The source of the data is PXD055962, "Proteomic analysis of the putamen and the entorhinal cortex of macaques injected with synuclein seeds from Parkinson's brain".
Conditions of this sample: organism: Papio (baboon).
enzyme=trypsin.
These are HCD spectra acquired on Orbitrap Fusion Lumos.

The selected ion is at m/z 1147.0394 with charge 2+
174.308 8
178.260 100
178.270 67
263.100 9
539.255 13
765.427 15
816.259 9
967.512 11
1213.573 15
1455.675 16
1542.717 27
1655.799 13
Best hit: VFDFELSNQDMTTLLSYNR (confidence 0.90)
Modified residues: none
Cleavages seen: 7 of 18
Neutral mass: 2292.064 Da
What each peak is: 1542.717 y_13, 1455.675 y_12, 765.427 y_6, 1213.573 y_10, 539.255 y_4, 1655.799 y_14, 967.512 y_8